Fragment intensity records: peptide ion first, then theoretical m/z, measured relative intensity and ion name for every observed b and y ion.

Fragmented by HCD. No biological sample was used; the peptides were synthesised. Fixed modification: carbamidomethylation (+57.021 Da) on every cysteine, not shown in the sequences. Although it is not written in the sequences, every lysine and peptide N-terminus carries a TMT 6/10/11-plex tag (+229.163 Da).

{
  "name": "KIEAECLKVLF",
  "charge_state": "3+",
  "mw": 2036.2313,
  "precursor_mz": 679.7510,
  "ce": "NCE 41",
  "productMz": [166.086,279.170,294.218,350.760,415.281,450.800,515.321,587.428,595.336,651.878,700.512,735.497,829.555,830.507,848.581,880.041,900.592,1008.611,1029.635,1137.654,1189.665,1208.691,1302.749,1337.734,1450.818],
  "height": [6,6,37,22,87,24,53,17,100,44,9,21,19,15,8,3,10,10,19,5,17,6,12,4,4],
  "annotation": ["y1","y2","b1²⁺","b2²⁺","b3²⁺","b4²⁺","b5²⁺","b1","b6²⁺","b7²⁺","b2","y4","b3","b8²⁺","y5","b9²⁺","b4","y6","b5","y7","b6","y8","b7","y9","y10"]
}

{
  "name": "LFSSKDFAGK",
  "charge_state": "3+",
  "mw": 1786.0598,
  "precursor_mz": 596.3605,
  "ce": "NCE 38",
  "productMz": [343.254,376.276,433.297,490.323,504.334,511.326,562.347,568.839,577.355,605.863,642.374,649.379,651.403,664.387,677.892,706.403,722.914,766.430,1136.672],
  "height": [88,41,37,53,28,13,9,100,17,19,13,32,58,8,9,6,54,16,3],
  "annotation": ["b1","y1","y2","b2","y3","b5²⁺","y6²⁺","b6²⁺","b3","y7²⁺","b7²⁺","y8²⁺","y4","b4","b8²⁺","b9²⁺","y9²⁺","y5","b6"]
}

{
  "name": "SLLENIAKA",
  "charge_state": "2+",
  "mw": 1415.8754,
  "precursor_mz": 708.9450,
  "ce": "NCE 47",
  "productMz": [316.221,317.202,430.286,447.313,518.350,543.370,631.434,672.413,745.477,786.456,874.520,899.540,970.577,987.604],
  "height": [2,100,67,24,22,34,6,35,6,35,3,8,4,2],
  "annotation": ["y4²⁺","b1","b2","y2","y3","b3","y4","b4","y5","b5","y6","b6","b7","y7"]
}

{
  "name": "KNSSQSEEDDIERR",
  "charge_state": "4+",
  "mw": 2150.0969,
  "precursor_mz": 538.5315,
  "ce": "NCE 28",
  "productMz": [166.114,175.119,287.177,344.690,402.204,466.725,502.300,545.816,610.338,659.669,674.859,732.373,789.886,910.949],
  "height": [100,10,90,90,30,30,20,10,50,20,20,60,60,40],
  "annotation": ["y2²⁺","y1","y4²⁺","y5²⁺","y6²⁺","y7²⁺","b5²⁺","b6²⁺","b7²⁺","b13³⁺","b8²⁺","b9²⁺","b10²⁺","b12²⁺"]
}

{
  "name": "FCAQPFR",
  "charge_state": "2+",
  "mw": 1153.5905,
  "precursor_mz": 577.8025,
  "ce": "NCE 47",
  "productMz": [175.119,322.187,377.239,419.240,537.269,547.299,608.306,618.336,736.365,778.366],
  "height": [97,6,50,37,100,4,48,9,28,10],
  "annotation": ["y1","y2","b1","y3","b2","y4","b3","y5","b4","y6"]
}

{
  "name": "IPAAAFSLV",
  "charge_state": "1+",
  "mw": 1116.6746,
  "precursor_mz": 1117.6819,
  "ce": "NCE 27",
  "productMz": [343.254,440.307,465.271,511.344,536.308,582.381,653.418,775.435,800.487,887.519,1000.603],
  "height": [100,3,2,18,2,32,44,83,44,36,40],
  "annotation": ["b1","b2","y4","b3","y5","b4","b5","y8","b6","b7","b8"]
}